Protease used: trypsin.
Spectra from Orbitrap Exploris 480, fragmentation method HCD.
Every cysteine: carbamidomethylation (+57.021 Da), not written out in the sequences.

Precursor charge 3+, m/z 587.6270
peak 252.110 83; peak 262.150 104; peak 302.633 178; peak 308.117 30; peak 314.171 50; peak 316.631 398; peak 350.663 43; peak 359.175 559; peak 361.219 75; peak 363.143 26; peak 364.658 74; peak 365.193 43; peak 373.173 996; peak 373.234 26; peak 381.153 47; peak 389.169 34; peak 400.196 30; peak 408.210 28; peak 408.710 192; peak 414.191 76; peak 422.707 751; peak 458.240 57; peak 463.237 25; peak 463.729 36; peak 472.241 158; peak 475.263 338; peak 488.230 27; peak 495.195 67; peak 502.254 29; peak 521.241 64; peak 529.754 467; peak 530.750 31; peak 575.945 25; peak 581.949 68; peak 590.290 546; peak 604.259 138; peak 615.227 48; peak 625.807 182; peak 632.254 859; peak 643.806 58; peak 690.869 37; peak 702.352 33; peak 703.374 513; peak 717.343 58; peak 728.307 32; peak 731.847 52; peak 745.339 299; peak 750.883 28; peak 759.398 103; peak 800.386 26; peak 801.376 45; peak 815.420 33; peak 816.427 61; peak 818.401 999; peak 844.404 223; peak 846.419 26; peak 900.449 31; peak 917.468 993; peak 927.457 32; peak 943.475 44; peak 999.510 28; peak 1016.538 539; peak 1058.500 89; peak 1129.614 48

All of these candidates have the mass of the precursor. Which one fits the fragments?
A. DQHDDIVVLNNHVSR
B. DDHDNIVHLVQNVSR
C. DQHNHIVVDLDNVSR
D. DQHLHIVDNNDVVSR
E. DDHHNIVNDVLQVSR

It's C: DQHNHIVVDLDNVSR. Tally of matched b and y ions: 5 for A, 4 for B, 24 for C, 5 for D and 2 for E.

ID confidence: high, 99%
Identified fragments: 818.401 y7, 373.173 b6++, 917.468 y8, 632.254 b5, 422.707 b7++, 590.290 y5, 1016.538 y9, 703.374 y6, 529.754 b9++, 316.631 b5++, 475.263 y4, 745.339 b6, 844.404 b7, 472.241 b8++, 604.259 a5, 262.150 y2, 759.398 y13++, 1058.500 b9, 252.110 internal HN, 414.191 b7-NH3++, 361.219 y3, 364.658 b6-NH3++, 581.949 parent-NH3+++, 495.195 b4, 521.241 b9-NH3++, 717.343 a6, 643.806 b11++, 458.240 y4-NH3, 314.171 internal VVD, 615.227 b5-NH3, 1129.614 y10, 381.153 b3, 801.376 y7-NH3, 943.475 b8, 365.193 internal NHI, 690.869 y12++, 463.729 b8-NH3++, 389.169 internal HNH, 728.307 b6-NH3, 900.449 y8-NH3, 308.117 b5-NH3++, 502.254 internal HNHI, 750.883 y13-NH3++, 999.510 y9-NH3, 363.143 b3-H2O, 800.386 y7-H2O, 463.237 b8-H2O++